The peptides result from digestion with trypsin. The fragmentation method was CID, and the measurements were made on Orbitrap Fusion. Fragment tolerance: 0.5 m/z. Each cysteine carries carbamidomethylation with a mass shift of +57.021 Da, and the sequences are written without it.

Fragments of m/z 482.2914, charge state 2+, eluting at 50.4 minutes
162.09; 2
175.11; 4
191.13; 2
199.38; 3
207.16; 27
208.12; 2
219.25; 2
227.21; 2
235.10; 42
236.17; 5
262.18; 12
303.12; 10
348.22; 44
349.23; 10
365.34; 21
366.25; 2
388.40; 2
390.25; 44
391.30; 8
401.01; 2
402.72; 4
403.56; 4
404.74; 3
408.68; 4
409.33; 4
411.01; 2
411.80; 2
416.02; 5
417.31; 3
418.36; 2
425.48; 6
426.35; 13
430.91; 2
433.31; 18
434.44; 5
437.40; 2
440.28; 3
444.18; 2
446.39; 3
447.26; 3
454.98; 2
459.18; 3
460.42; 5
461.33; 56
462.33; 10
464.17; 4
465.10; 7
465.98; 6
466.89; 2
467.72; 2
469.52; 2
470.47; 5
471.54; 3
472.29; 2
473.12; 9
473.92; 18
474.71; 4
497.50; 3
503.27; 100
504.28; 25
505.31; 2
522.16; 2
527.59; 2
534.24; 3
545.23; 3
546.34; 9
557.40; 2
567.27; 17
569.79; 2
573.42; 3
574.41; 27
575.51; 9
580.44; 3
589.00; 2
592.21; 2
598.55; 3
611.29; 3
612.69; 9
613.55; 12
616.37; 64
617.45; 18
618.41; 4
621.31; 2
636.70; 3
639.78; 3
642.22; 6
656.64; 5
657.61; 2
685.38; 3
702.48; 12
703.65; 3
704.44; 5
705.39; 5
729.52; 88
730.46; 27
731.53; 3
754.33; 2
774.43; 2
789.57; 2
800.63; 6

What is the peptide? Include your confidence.
YALLLQSR
How sure: very strong

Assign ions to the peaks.
y1 175.11
y2 262.18
y3 390.25
y4 503.27
y5 616.37
y6 729.52
y6++ 365.34
y7 800.63
b2 235.10
b3 348.22
b4 461.33
b5 574.41
b6 702.48
b7 789.57
b6-NH3 685.38
a2 207.16
a4 433.31
precursor-H2O++ 473.12
y3 13C 391.30
b4 13C 462.33
y4 13C 504.28
b5 13C 575.51
y5 13C 617.45
b6 13C 703.65
y6 13C 730.46

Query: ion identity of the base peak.
The peak at m/z 503.27 is y4: the last 4 residues (LQSR), charge 1+.

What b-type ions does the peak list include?
b2, b3, b4, b5, b6 and b7.

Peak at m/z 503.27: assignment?
The identity of the m/z 503.27 peak is y4: the last 4 residues (LQSR), charge 1+.

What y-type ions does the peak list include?
y1, y2, y3, y4, y5, y6 and y7.